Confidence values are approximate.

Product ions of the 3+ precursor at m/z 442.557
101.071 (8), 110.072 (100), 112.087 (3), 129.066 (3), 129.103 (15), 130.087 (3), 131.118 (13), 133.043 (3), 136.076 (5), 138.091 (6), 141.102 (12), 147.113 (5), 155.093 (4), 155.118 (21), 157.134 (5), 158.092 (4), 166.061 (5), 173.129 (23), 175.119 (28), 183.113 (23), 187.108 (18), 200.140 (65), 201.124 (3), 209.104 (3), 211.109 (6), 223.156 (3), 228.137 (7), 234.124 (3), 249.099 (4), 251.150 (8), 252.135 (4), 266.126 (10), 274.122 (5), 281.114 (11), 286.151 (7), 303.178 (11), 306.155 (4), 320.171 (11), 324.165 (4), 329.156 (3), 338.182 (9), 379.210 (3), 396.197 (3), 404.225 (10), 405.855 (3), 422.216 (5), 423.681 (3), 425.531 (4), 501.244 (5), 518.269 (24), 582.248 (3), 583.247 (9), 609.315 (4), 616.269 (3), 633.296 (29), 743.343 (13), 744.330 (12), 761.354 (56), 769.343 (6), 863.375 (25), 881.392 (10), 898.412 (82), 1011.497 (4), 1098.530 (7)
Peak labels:
- 175.12: y1 +R
- 303.18: y2 +Q
- 404.23: y3 +T
- 518.27: y4 +N
- 633.30: y5 +D
- 761.35: y6 +Q
- 898.41: y7 +H
- 1011.50: y8 +I
- 1098.53: y9 +S
- 228.14: b2 +NL
- 158.09: y1-NH3
- 286.15: y2-NH3
- 501.24: y4-NH3
- 616.27: y5-NH3
- 743.34: y6-H2O
- 744.33: y6-NH3
- 881.39: y7-NH3
- 211.11: b2-NH3
- 338.18: b6-H2O^2
- 200.14: a2
- 173.13: int(LS-CO)
- 183.11: int(LS-H2O)
- 201.12: int(LS)
- 223.16: int(IH-CO)
- 251.15: int(IH)
- 266.13: int(HQ)
- 379.21: int(IHQ)
- 101.07: imm Q
- 110.07: imm H
- 112.09: imm R-NH3
Hits: {"NLSIHQDNTQR": "99%"}
Explained intensity: 71%
Bond coverage: 9 of 10
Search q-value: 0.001
Source protein: Cohesin subunit SA-1 (STAG1, Q8WVM7)
Position in protein: 239-249
Stretches of unproven order: N1-L2

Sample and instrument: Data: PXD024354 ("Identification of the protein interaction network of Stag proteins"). Sample: Homo sapiens. Sample conditions: strain: HCT116 RAD21-mAID-mClover OsTIR1; material: chromatin-bound protein immunoprecipitate. Proteins were cut into peptides with trypsin. The instrument was Q Exactive. Peaks come from MaxQuant's processed lists, in which most multiply charged fragments are given as 1+.